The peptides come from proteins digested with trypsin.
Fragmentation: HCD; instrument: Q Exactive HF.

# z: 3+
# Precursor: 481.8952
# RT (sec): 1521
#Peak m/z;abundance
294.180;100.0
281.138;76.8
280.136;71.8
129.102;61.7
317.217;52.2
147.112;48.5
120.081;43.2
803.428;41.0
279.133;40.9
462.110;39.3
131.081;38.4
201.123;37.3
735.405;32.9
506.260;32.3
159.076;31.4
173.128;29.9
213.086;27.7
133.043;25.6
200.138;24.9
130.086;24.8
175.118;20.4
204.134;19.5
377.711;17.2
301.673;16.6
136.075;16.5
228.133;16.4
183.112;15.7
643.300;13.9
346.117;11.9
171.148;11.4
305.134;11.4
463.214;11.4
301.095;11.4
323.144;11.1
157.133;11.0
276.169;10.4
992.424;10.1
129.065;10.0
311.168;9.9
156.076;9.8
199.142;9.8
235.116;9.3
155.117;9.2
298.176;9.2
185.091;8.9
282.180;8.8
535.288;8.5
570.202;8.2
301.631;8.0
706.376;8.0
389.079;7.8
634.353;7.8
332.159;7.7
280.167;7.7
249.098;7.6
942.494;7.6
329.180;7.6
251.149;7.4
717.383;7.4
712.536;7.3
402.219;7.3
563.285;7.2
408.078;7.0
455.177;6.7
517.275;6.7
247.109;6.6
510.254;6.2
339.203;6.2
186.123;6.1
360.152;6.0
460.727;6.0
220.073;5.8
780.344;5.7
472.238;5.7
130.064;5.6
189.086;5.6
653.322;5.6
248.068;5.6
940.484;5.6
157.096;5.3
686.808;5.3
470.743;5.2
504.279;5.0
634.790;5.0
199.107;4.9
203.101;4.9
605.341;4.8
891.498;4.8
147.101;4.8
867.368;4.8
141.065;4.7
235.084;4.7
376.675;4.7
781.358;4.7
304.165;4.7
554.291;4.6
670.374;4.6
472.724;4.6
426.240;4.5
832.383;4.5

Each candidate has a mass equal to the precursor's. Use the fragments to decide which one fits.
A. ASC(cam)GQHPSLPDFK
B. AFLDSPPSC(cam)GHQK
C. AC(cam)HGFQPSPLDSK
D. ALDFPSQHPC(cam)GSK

(A)
Per candidate, the matched b and y ions number 12 for A, 2 for B, 2 for C and 2 for D.

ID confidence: near certain, 99%
Assignments:
294.180	y2
129.102	y1-18
147.112	y1
120.081	immonium F
803.428	y7
131.081	a2
506.260	y4
159.076	b2
133.043	immonium C(cam)
130.086	y1-17
643.300	y11^2
346.117	int C(cam)GQ
301.095	b3-18
323.144	int GQH
276.169	y2-18
298.176	int PSL
706.376	y6
280.167	int PSL-18
402.219	y7^2
563.285	y10^2
510.254	int PSLPD
360.152	int PDF
940.484	y8
686.808	y12^2
470.743	y8^2
634.790	y11-17^2
141.065	b2-18